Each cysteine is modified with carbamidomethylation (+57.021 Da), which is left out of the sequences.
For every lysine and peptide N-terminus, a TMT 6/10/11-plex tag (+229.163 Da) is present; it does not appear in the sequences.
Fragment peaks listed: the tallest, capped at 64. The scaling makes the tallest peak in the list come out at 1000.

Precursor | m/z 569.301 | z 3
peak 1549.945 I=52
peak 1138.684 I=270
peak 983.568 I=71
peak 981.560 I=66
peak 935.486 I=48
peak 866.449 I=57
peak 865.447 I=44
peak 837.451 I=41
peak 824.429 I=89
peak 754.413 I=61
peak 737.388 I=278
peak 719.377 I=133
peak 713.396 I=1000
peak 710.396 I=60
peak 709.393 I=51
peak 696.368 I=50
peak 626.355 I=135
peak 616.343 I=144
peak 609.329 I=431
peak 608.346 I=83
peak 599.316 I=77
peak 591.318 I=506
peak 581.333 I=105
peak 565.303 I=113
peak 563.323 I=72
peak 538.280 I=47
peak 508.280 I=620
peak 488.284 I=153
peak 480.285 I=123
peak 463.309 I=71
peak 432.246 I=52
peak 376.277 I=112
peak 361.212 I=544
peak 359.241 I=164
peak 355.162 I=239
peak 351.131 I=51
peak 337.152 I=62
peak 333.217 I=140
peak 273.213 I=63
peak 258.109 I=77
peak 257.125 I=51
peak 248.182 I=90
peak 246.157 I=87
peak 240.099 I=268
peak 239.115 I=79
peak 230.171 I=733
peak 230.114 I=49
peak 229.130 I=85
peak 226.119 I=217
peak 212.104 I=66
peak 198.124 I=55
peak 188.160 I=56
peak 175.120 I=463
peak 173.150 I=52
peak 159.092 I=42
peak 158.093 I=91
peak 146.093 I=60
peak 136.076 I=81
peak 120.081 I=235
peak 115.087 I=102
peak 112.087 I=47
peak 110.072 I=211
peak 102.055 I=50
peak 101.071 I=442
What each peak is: 175.12 (y1), 246.16 (y2), 359.24 (y3), 488.28 (y4), 616.34 (y5), 713.40 (y6), 361.21 (b1), 508.28 (b2), 609.33 (b3), 737.39 (b4), 865.45 (b5), 158.09 (y1-NH3), 229.13 (y2-NH3), 599.32 (y5-NH3), 696.37 (y6-NH3), 824.43 (y7-NH3), 591.32 (b3-H2O), 719.38 (b4-H2O), 333.22 (a1), 480.29 (a2), 581.33 (a3), 709.39 (a4), 837.45 (a5), 198.12 (QP-CO internal), 212.10 (TQ-H2O internal), 226.12 (QP internal), 230.11 (TQ internal), 240.10 (QE-H2O internal), 257.13 (QQ internal), 258.11 (QE internal), 337.15 (PQE-H2O internal), 355.16 (PQE internal), 101.07 (imm Q), 102.06 (imm E), 112.09 (imm R-NH3), 120.08 (imm F), 230.17 (intact tag)
Interpretation: MFTQQQPQELAR 99%
Modifications: only the fixed ones
Calculated mass: 1704.8820 Da
Explained intensity: 78%
Protein: BTB/POZ domain-containing protein KCTD12 (KCTD12, Q96CX2)
Protein positions: 63-74
Species: Homo sapiens
Observed mass: 1704.881 Da
Residues whose order the peaks leave open: none

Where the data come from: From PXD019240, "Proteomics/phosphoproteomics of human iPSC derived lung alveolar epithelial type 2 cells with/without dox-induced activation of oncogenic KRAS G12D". Sample: Homo sapiens. The proteins were cleaved with trypsin. The instrument was Q Exactive HF-X. Fragment peaks have been charge-reduced to 1+ wherever their charge could be determined.